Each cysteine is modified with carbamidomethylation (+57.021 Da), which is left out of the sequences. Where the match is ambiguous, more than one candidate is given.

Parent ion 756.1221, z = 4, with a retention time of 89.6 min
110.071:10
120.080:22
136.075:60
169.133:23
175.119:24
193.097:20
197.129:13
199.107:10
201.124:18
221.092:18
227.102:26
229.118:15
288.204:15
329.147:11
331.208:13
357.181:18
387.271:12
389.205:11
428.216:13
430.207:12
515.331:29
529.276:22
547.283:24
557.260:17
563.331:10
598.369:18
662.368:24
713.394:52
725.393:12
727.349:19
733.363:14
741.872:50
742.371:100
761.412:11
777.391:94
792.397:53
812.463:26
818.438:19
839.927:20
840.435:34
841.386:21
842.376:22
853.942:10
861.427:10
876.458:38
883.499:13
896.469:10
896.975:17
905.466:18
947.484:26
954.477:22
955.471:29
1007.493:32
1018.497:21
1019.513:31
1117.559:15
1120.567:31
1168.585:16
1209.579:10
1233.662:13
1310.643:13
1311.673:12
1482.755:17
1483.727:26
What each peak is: y1 +R (175.12) | y2 +L (288.20) | y3 +V (387.27) | y4 +Q (515.33) | y5 +M[+15.9949] (662.37) | y6 +D (777.39) | y6^2+ (389.21) | y7 +V (876.46) | y8 +A (947.48) | b2 +VE (229.12) | b3 +Q (357.18) | b4 +A (428.22) | b5 +E (557.26) | y5-CH4SO (598.37) | y6-CH4SO (713.39) | y7-CH4SO (812.46) | y8-CH4SO (883.50) | a2 (201.12) | int. EQA (329.15) | immonium H (110.07) | immonium F (120.08) | immonium Y (136.08)
Best candidate: VEQAEFSELNLVAHADGTYAVDM[+15.9949]QVLR
Conf.: high, 90%
Precursor error: +1.4 ppm | Matched intensity: 38% | Cleavages seen: 12 of 26 | Organism: Rattus norvegicus
Further peaks fit a co-eluting peptide: HIADLAGNPEVILPVPAFNVINGGSHAGNK (4+, m/z 756.15): y8 (727.35) | b8 (792.40) | y10 (954.48) | b10 (1018.50) | b11 (1117.56) | y15 (1482.76)

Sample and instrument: The sample under study is from Rattus norvegicus. Protease for the digest: trypsin. Spectra from Orbitrap Exploris 480, fragmentation method HCD.